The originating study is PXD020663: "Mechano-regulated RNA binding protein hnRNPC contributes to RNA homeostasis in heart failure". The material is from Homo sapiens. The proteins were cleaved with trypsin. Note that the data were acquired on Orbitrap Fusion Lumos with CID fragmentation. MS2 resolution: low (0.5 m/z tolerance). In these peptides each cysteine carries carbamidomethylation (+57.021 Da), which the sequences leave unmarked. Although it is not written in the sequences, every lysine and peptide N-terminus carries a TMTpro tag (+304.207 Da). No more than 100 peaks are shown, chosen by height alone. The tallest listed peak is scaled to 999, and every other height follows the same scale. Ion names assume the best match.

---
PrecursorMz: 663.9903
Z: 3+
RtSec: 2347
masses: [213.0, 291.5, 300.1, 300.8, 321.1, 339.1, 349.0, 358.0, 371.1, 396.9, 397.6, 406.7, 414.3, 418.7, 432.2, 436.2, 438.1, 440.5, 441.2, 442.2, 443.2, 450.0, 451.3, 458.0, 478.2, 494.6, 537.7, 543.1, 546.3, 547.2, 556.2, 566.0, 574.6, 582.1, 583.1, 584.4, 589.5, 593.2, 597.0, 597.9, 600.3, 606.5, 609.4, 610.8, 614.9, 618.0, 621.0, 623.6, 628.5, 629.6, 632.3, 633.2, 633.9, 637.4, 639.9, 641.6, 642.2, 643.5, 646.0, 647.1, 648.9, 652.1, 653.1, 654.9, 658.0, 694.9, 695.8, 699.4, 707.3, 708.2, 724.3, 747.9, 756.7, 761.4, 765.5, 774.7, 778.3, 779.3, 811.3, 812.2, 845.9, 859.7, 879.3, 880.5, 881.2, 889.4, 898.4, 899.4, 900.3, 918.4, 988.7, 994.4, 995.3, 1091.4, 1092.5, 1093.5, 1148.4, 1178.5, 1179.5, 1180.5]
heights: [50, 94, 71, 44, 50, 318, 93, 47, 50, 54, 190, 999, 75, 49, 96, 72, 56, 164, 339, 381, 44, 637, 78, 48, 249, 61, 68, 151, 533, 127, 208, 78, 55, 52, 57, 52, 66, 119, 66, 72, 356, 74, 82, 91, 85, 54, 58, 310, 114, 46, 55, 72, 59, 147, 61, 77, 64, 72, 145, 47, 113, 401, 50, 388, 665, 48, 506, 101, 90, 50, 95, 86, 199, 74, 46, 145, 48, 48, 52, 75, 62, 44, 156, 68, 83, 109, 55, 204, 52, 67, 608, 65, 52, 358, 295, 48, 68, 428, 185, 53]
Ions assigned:
m/z 478.2: y4
m/z 593.2: y5 +D
m/z 707.3: y6 +N
m/z 778.3: y7 +A
m/z 879.3: y8 +T
m/z 440.5: y8²⁺
m/z 994.4: y9 +D
m/z 1091.4: y10 +P
m/z 546.3: y10²⁺
m/z 1178.5: y11 +S
m/z 695.8: y13²⁺ +PN[Deamidated]
m/z 724.3: y14²⁺ +G
m/z 774.7: y15²⁺ +T
m/z 442.2: b1 +H
m/z 543.1: b2 +T
m/z 600.3: b3 +G
m/z 406.7: b5²⁺ +PN[Deamidated]
m/z 899.4: b6 +S
m/z 450.0: b6²⁺
m/z 556.2: b8²⁺ +PD
m/z 642.2: b10²⁺ +TA
m/z 699.4: b11²⁺ +N
m/z 756.7: b12²⁺ +D
m/z 747.9: b12-H2O²⁺
m/z 414.3: a1
m/z 658.0: p-H2O³⁺
m/z 443.2: b1+i
m/z 708.2: y6+i
m/z 880.5: y8+i
m/z 900.3: b6+i
m/z 995.3: y9+i
m/z 1092.5: y10+i
m/z 1179.5: y11+i
Ranking:
  HTGPN[Deamidated]SPDTANDGFVR: strong
Modified residues: deamidation on N5; Calculated mass: 1988.9513 Da; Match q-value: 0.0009; Precursor neutral mass: 1988.949 Da; Residues whose order the peaks leave open: P4-N5, G13-R16